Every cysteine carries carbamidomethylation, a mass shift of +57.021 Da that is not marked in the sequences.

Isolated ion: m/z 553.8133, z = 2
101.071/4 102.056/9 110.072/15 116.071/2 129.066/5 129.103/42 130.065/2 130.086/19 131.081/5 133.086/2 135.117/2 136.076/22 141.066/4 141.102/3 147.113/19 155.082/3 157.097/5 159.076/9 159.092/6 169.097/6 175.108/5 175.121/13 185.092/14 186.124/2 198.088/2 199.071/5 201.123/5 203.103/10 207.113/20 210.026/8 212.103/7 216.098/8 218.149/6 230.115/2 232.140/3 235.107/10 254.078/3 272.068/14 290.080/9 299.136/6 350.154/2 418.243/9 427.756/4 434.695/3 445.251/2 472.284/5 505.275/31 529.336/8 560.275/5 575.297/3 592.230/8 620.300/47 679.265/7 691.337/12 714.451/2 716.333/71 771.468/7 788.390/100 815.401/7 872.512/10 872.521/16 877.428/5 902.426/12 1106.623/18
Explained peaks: 129.103: y1-H2O; 136.076: immonium Y; 207.113: a2; 130.086: y1-NH3; 147.113: y1; 1106.623: precursor; 872.521: y9; 235.107: b2; 529.336: y5; 216.098: int TGG; 771.468: y8; 212.103: int ATG-H2O; 218.149: y2; 560.275: b6-H2O; 472.284: y10 2+; 201.123: y2-NH3; 427.756: y9-H2O 2+; 714.451: y7; 198.088: int TGG-H2O; 445.251: b9 2+; 230.115: int ATG
Leading candidate: YATGGKPITAK, high
Precursor mass error: -1.0 ppm; Share of listed intensity explained: 31%; Cleavages seen: 7 of 10; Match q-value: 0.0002; Protein: Nuclear transmembrane protein (Tb10.70.3750, Q38BN5); Species: Trypanosoma brucei; Observed mass: 1105.612 Da; Stretches of unproven order: G5-K6, P7-T9

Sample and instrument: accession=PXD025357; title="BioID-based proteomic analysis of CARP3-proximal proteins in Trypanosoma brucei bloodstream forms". Species sampled: Trypanosoma brucei. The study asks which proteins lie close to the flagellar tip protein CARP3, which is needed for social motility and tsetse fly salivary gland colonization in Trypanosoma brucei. Sample details: material: cells; time: bloodstream form. Digestion of the proteins employed trypsin. The instrument in this experiment was Q Exactive. Where isotope peaks gave a fragment's charge, it was converted to its singly charged m/z.